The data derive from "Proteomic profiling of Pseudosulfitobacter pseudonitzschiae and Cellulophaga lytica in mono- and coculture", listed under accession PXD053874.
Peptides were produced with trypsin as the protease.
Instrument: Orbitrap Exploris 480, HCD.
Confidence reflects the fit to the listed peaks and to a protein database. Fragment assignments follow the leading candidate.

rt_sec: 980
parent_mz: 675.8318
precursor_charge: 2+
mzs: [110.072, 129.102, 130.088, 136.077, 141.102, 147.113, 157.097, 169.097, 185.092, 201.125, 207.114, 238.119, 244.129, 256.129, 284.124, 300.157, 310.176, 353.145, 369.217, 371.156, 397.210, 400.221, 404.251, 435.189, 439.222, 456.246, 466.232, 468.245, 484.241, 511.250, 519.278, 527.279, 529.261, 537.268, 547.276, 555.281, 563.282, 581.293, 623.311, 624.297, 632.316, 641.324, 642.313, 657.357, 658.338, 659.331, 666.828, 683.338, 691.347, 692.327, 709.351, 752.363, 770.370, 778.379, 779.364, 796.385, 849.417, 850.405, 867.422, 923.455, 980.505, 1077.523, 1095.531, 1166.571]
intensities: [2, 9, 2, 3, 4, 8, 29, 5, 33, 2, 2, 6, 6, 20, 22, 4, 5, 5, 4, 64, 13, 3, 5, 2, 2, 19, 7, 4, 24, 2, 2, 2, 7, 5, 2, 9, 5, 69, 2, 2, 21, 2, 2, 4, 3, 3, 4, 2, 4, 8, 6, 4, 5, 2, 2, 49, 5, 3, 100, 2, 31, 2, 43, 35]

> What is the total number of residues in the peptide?
The peptide is 13 residues long.

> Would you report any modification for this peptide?
No, none.

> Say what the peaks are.
y1 +K at 147.113, y2 +Y at 310.176, y3 +S at 397.210, y5 +PS at 581.293, y6 +Q at 709.351, y7 +S at 796.385, y9 +IA at 980.505, y10 +D at 1095.531, y11 +A at 1166.571, y12^2 +P at 632.316, b2 +SP at 185.092, b3 +A at 256.129, b4 +D at 371.156, b5 +I at 484.241, b6 +A at 555.281, b7 +S at 642.313, b8 +Q at 770.370, b9 +P at 867.422, y1-H2O at 129.102, y1-NH3 at 130.088, y5-H2O at 563.282, y6-H2O at 691.347, y6-NH3 at 692.327, y7-H2O at 778.379, y7-NH3 at 779.364, y10-H2O at 1077.523, y12-H2O^2 at 623.311, b3-H2O at 238.119, b4-H2O at 353.145, b5-H2O at 466.232, b6-H2O at 537.268, b7-H2O at 624.297, b8-H2O at 752.363, b9-H2O at 849.417, a2 at 157.097, a5 at 456.246, a6 at 527.279, p-H2O^2 at 666.828, internal-PA-CO at 141.102, internal-PA at 169.097, internal-PAD at 284.124, internal-ADI at 300.157, internal-IASQ at 400.221, internal-PSSY at 435.189, internal-PADIA at 468.245, Imm-Y at 136.077

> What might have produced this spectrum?
SPADIASQPSSYK (confidence 99%)